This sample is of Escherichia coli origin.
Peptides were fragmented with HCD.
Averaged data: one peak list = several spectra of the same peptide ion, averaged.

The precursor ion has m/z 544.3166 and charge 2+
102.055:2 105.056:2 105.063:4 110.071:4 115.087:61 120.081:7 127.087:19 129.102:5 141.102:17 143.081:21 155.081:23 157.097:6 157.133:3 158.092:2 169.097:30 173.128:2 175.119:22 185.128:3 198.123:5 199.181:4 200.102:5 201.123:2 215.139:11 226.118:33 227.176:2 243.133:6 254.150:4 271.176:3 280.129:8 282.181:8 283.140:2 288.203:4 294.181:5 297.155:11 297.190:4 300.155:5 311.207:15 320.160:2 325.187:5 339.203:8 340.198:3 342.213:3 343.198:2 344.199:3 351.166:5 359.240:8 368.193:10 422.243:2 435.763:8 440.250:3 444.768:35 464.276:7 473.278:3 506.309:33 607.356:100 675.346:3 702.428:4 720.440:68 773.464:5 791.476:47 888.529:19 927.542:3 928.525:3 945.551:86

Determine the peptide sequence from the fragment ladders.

For the precursor at m/z 544.3166 in charge state 2+, the neutral mass is 1086.619 Da.

From a start of water plus a proton (19.018), the y ions read from the C-terminal end:
y1 175.119: +156.101 = R
y2 288.203: +113.084 = L/I
y3 359.240: +71.037 = A
y4 506.309: +147.069 = F
y5 607.356: +101.047 = T
y6 720.440: +113.084 = L/I
y7 791.476: +71.036 = A
y8 888.529: +97.053 = P
y9 945.551: +57.022 = G
How far from the last y ion to MH+? 142.07 = maybe A + A

b ladder as read from the N-terminus, with a proton (1.007) as the base:
b(n) 143.081: +142.074 = maybe A + A
b(n) 200.102: +57.021 = G
b(n) 297.155: +97.053 = P
b(n) 368.193: +71.038 = A

These singly charged ions give only part of the sequence: [142.074 Da]GPALTFALR. Mass does not tell L from I, so L stands for either.

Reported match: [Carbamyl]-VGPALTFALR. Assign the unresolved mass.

The gap of 142.074 is [Carbamyl]-V, calculated 142.074.
Its calculated mass is 1086.619 Da, and the precursor gives 1086.619.

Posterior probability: 0.99
Peaks accounted for:
m/z 115.09: a1
m/z 120.08: immonium F
m/z 127.09: GP-CO internal
m/z 141.10: PA-CO internal
m/z 143.08: b1
m/z 155.08: GP internal
m/z 157.13: AL-CO internal
m/z 158.09: y1-NH3
m/z 169.10: PA internal
m/z 175.12: y1
m/z 185.13: AL internal
m/z 200.10: b2
m/z 215.14: LT internal
m/z 226.12: GPA internal
m/z 271.18: y2-NH3
m/z 282.18: PAL internal
m/z 288.20: y2
m/z 297.16: b3
m/z 320.16: TFA internal
m/z 339.20: GPAL internal
m/z 340.20: a4
m/z 342.21: y3-NH3
m/z 359.24: y3
m/z 368.19: b4
m/z 435.76: y8-H2O++
m/z 444.77: y8++
m/z 464.28: y9-H2O++
m/z 473.28: y9++
m/z 506.31: y4
m/z 607.36: y5
m/z 702.43: y6-H2O
m/z 720.44: y6
m/z 773.46: y7-H2O
m/z 791.48: y7
m/z 888.53: y8
m/z 927.54: y9-H2O
m/z 928.53: y9-NH3
m/z 945.55: y9